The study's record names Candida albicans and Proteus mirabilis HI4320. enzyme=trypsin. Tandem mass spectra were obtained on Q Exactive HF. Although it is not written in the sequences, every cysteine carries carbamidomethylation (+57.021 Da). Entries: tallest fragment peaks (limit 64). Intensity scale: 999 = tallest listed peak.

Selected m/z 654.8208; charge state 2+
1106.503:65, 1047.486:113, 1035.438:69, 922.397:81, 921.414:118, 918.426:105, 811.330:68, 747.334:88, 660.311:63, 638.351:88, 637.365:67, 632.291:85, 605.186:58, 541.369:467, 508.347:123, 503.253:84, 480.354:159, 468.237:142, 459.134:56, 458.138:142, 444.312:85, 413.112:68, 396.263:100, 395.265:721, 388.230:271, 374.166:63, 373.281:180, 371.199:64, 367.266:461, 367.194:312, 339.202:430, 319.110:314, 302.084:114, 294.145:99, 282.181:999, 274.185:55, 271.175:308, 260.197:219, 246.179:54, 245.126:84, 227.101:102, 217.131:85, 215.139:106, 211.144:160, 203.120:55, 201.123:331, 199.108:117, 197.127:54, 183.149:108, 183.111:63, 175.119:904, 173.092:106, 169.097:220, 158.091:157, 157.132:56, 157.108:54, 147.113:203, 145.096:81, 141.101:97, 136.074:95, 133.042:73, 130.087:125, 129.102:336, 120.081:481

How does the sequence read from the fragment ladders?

Precursor m/z 654.8208 at 2+ works out to 1307.627 Da neutral mass.

The y ions, taken from the C-terminus, build up from water plus a proton (19.018):
y1 175.119: +156.101 = R
y2 274.185: +99.066 = V
y3 388.230: +114.045 = N
y4 503.253: +115.023 = D
y5 632.291: +129.038 = E
Step from the last y ion to MH+: 676.34 = residues left unassigned

b ions: N-terminus first, starting mass one proton (1.007):
b2 245.126: +244.119 = tentatively F + P, or L/I + M, order unknown
b3 374.166: +129.040 = E
b? 921.414: +547.248 = residues left unassigned
b? 1035.438: +114.024 = N
From the final b ion to the full peptide (MH+, water subtracted): 255.19 = tentatively R + V, order unknown

Joining the ladders at b 374.166 and y 632.291: 303.18 = tentatively F + R, order unknown

Reading, N- to C-terminus: [244.119 Da]E[303.18 Da]EDNVR (unresolved stretches are given as masses).

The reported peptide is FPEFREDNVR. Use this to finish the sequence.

FP accounts for the 244.119 gap (calc. 244.121).
FR accounts for the 303.18 gap (calc. 303.170).
Peptide mass: 1307.626 Da (calculated).

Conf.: 99%
Assigned peaks: 175.119 -> y1, 274.185 -> y2, 388.230 -> y3, 503.253 -> y4, 632.291 -> y5, 468.237 -> y7++, 245.126 -> b2, 374.166 -> b3, 921.414 -> b7, 1035.438 -> b8, 157.108 -> y1-H2O, 158.091 -> y1-NH3, 371.199 -> y3-NH3, 918.426 -> y7-NH3, 1047.486 -> y8-NH3, 660.311 -> b5-NH3, 217.131 -> a2, 120.081 -> immonium F